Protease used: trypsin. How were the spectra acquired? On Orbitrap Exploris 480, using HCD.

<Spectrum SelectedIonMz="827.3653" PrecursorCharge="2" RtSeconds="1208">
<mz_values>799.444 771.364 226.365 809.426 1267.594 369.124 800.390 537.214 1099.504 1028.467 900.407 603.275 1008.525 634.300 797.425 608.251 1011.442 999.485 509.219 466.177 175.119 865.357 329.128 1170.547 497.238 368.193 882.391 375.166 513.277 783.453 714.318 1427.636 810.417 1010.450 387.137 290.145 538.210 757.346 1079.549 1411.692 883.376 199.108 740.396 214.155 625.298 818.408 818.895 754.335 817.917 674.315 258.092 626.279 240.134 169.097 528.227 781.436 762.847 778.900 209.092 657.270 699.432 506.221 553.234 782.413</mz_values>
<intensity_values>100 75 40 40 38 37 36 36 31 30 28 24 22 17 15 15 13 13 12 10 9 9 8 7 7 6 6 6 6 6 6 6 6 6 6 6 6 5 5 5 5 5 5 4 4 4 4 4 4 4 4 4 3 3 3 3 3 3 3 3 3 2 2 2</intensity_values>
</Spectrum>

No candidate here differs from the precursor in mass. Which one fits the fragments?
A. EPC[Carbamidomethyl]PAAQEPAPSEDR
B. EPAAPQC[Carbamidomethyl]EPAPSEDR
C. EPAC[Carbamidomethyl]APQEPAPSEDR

Choice A, EPC[Carbamidomethyl]PAAQEPAPSEDR. Per candidate, the matched b and y ions number 16 for A, 11 for B and 12 for C.

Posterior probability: 0.99
Marked peaks: 175.119 is y_1 | 290.145 is y_2 | 506.221 is y_4 | 603.275 is y_5 | 674.315 is y_6 | 771.364 is y_7 | 900.407 is y_8 | 1028.467 is y_9 | 1099.504 is y_10 | 1170.547 is y_11 | 1267.594 is y_12 | 634.300 is y_12++ | 1427.636 is y_13 | 714.318 is y_13++ | 762.847 is y_14++ | 387.137 is b_3 | 754.335 is y_7-NH3 | 882.391 is y_8-H2O | 1010.450 is y_9-H2O | 1011.442 is y_9-NH3 | 625.298 is y_12-H2O++ | 209.092 is b_2-H2O | 369.124 is b_3-H2O | 466.177 is b_4-H2O | 537.214 is b_5-H2O | 608.251 is b_6-H2O | 865.357 is b_8-H2O | 199.108 is a_2 | 169.097 is int. PA | 240.134 is int. PAA | 258.092 is int. PC[Carbamidomethyl] | 329.128 is int. C[Carbamidomethyl]PA | 368.193 is int. PAAQ | 497.238 is int. PAAQE